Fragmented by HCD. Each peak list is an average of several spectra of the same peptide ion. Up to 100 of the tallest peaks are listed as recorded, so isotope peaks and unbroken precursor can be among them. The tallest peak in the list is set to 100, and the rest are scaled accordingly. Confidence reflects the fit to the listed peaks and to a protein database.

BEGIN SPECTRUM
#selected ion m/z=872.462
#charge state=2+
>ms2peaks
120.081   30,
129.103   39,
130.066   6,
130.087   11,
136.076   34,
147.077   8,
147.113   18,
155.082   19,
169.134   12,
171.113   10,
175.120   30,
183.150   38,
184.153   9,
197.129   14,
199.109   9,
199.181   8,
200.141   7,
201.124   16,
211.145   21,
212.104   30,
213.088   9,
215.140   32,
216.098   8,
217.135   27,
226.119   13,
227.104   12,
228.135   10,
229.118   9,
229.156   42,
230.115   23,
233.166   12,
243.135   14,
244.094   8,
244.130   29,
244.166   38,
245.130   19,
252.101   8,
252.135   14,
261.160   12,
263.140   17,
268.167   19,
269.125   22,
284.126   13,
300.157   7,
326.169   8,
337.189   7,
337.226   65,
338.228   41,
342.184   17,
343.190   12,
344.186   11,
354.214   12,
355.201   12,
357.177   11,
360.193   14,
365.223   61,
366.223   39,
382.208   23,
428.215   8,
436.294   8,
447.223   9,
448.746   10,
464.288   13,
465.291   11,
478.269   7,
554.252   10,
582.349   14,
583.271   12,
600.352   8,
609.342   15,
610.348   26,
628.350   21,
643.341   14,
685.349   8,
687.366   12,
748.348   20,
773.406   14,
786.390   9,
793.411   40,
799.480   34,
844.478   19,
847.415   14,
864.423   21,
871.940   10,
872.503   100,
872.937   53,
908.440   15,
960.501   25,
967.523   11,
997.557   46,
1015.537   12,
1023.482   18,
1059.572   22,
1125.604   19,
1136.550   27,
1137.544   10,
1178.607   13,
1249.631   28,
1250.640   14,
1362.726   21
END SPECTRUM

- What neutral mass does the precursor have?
  M = (m/z − 1.00728) × 2 = 1742.909 Da.

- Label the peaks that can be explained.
  y7 793.411
y1-H2O 129.103
Imm-F 120.081
b2 212.104
y2-H2O 244.130
y11 1249.631
y10 1136.550
b4 382.208
b3 269.125
y12 1362.726
int PGL 268.167
y1 147.113
y8 908.440
y11 iso1 1250.640
y5 583.271
a4 354.214
y1-NH3 130.087
y10 iso1 1137.544
b3-NH3 252.101
int DPI 326.169
b5-NH3 478.269

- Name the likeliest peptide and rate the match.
  NPGLIILDDPISSFDK [secure, 99%]

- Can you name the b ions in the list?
  b2, b3 and b4.